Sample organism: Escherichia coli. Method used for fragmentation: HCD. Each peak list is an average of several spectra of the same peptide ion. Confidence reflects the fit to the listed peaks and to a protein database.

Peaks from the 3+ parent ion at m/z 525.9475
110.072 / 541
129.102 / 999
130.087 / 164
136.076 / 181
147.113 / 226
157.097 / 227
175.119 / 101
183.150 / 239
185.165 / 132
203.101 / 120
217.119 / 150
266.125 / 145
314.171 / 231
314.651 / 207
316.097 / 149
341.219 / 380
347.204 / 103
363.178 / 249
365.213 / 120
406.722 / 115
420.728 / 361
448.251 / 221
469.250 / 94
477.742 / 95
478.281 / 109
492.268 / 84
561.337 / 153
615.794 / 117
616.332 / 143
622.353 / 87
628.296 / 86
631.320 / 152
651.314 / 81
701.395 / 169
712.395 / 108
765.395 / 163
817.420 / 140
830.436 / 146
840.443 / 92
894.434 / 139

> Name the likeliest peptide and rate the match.
#1 YVRPDVSHFEAKK [0.99]

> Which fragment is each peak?
110.072 (immonium H) | 129.102 (y(1)-H2O) | 130.087 (y(1)-NH3) | 136.076 (immonium Y) | 147.113 (y(1)) | 477.742 (b(8)++) | 615.794 (b(10)++) | 622.353 (y(5)) | 631.320 (b(5)) | 651.314 (b(11)++) | 817.420 (b(7))

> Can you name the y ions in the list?
y1 and y5.

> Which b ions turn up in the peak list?
b5, b7, b8, b10 and b11.

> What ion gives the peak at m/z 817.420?
m/z 817.420 = b(7); the first 7 residues (YVRPDVS), charge 1+.

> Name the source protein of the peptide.
Ribosome rescue factor SmrB (smrB, P0A8B2), residues 74 to 86.